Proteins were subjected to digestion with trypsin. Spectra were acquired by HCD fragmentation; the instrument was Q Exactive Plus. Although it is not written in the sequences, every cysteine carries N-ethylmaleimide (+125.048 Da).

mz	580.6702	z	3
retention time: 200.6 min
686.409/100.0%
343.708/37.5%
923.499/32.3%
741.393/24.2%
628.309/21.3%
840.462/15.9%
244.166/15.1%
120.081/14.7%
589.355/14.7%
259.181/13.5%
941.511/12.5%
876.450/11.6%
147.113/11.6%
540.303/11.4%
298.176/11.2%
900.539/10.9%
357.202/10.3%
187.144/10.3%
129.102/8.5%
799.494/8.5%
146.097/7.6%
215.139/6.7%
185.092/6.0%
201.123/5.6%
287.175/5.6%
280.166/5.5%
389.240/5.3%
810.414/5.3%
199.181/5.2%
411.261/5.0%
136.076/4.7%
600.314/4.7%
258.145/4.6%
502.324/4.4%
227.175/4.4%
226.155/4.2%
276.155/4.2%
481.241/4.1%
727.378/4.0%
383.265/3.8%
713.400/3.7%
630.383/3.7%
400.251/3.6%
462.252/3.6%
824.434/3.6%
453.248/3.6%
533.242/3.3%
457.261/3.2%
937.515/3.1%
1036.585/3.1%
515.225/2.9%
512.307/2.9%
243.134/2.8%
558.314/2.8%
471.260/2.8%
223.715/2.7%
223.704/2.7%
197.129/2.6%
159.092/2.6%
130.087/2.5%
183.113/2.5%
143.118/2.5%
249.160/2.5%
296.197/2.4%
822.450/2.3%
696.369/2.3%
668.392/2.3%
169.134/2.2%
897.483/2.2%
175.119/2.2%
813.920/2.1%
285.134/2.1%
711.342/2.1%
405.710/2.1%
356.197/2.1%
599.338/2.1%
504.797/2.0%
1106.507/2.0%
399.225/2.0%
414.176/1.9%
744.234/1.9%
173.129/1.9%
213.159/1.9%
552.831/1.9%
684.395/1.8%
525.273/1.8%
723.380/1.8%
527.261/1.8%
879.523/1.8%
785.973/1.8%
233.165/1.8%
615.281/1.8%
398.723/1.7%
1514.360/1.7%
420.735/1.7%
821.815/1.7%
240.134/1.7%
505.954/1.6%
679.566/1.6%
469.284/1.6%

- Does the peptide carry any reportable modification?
  None.

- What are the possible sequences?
  LTEHFIVTLPSLLEK
Confidence in the match: confident, 99%

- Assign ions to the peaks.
  686.409 = y6 | 343.708 = y6^2 | 923.499 = b8-H2O | 741.393 = b6 | 628.309 = b5 | 840.462 = b7 | 120.081 = imm(F) | 589.355 = y5 | 941.511 = b8 | 147.113 = y1 | 540.303 = internal-PSLLE | 298.176 = internal-LPS | 900.539 = y8 | 187.144 = a2 | 129.102 = y1-H2O | 799.494 = y7 | 215.139 = b2 | 185.092 = internal-PS | 201.123 = internal-VT | 280.166 = internal-LPS-H2O | 389.240 = y3 | 199.181 = internal-LL-CO | 411.261 = internal-VTLP | 600.314 = a5 | 258.145 = y2-H2O | 502.324 = y4 | 227.175 = internal-LL | 276.155 = y2 | 481.241 = b4 | 713.400 = a6 | 630.383 = y11^2 | 400.251 = y7^2 | 462.252 = b8-H2O^2 | 453.248 = a4 | 1036.585 = b9-H2O | 515.225 = internal-TEHF | 243.134 = internal-LE | 471.260 = b8^2 | 197.129 = b2-H2O | 130.087 = y1-NH3 | 183.113 = internal-VT-H2O | 822.450 = b7-H2O | 668.392 = y6-H2O | 285.134 = internal-HF | 399.225 = internal-TLPS | 414.176 = internal-EHF | 173.129 = internal-VT-CO | 213.159 = internal-IV | 723.380 = b6-H2O | 527.261 = internal-EHFI | 420.735 = b7^2

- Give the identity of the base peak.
  The ion y6 gives the peak at m/z 686.409; it corresponds to the last 6 residues (PSLLEK), charge 1+.

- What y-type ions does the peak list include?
  y1, y2, y3, y4, y5, y6, y7, y8 and y11.

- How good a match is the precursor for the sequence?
  Calculated m/z: 580.6696; error: +1.1 ppm.

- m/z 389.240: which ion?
  The ion y3 gives the peak at m/z 389.240; it corresponds to the last 3 residues (LEK), charge 1+.